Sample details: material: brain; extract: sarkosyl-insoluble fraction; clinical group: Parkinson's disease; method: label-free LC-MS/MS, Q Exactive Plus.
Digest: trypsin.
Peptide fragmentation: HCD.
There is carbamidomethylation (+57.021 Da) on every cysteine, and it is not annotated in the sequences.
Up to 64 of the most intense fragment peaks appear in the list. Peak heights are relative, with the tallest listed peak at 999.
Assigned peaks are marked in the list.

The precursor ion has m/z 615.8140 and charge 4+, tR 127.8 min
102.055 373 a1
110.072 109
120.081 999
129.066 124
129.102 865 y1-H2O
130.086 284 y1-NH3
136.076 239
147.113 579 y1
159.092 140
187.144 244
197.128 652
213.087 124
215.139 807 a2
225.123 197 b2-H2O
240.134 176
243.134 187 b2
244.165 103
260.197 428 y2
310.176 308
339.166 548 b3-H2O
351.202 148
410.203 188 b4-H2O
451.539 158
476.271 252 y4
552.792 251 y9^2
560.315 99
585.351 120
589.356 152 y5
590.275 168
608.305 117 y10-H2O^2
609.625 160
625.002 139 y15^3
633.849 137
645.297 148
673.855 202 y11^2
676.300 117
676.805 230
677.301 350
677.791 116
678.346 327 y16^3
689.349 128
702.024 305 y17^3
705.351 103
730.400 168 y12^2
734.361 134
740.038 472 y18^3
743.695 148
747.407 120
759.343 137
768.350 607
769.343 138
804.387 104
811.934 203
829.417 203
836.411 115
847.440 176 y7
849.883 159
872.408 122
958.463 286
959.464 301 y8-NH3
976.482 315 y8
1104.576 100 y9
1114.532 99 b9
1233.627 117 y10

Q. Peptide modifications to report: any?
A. No, nothing to report.

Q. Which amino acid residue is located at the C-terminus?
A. K, lysine.

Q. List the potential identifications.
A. ELNACREQLLEKEEEISELK
Probability: 99%
Not ruled out: nothing close

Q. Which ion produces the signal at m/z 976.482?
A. That peak, m/z 976.482, is y8: the last 8 residues (EEEISELK), charge 1+.

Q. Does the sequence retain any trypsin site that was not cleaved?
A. Cleavage was missed after R6 and K12, for a total of 2.

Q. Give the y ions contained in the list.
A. y1, y2, y4, y5, y7, y8, y9, y10, y11, y12, y15, y16, y17 and y18.